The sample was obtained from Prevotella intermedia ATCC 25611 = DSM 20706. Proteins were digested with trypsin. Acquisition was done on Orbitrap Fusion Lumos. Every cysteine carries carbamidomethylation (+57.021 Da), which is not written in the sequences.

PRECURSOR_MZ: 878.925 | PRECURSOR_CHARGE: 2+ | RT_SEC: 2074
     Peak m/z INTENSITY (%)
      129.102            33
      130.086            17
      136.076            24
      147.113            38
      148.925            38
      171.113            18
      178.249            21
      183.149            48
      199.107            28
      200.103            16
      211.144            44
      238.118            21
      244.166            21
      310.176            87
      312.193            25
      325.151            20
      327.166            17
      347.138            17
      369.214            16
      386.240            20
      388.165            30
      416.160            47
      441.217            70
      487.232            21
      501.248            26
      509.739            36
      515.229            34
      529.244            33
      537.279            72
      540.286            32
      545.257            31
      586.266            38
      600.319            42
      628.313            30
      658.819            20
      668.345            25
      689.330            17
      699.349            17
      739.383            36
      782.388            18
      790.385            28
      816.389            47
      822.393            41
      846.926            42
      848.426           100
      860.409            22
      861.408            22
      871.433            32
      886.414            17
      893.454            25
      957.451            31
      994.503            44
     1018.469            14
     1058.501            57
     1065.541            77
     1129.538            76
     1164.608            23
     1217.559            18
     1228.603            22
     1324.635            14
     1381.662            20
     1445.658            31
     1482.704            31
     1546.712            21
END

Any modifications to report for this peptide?
Yes; oxidation on M10.

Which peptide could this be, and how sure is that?
1. LPTGCVATAM[Oxidation]AQVMYK | 95%

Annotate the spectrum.
310.18 [y2] | 1065.54 [y10-64] | 1129.54 [y10] | 441.22 [y3] | 1058.50 [y9] | 183.15 [a2] | 416.16 [internal PTGC] | 994.50 [y9-64] | 211.14 [b2] | 846.93 [prec-64^2] | 600.32 [a6] | 586.27 [internal PTGCVA] | 147.11 [y1] | 739.38 [y6] | 515.23 [internal PTGCV] | 129.10 [y1-18] | 529.24 [b5] | 540.29 [y4] | 871.43 [b9] | 1482.70 [y14-64] | 957.45 [y8] | 1445.66 [y13] | 628.31 [b6] | 388.17 [internal GCVA] | 199.11 [internal PT] | 501.25 [a5] | 312.19 [b3] | 893.45 [y8-64] | 668.35 [y5] | 136.08 [Imm-Y] | 1164.61 [y11-64] | 1228.60 [y11] | 1546.71 [y14] | 1381.66 [y13-64] | 782.39 [b8-18] | 171.11 [internal VA] | 1217.56 [b12] | 699.35 [b7] | 130.09 [y1-17] | 886.41 [y7] | 347.14 [internal M[Oxidation]AQ] | 200.10 [internal AQ] | 369.21 [b4] | 1018.47 [b10] | 1324.64 [y12-64]

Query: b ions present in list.
b2, b3, b4, b5, b6, b7, b9, b10 and b12.

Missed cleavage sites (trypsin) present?
None present.

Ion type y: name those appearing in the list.
y1, y2, y3, y4, y5, y6, y7, y8, y9, y10, y11, y13 and y14.

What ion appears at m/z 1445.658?
m/z 1445.658 = y13; the last 13 residues (GCVATAMAQVMYK), charge 1+.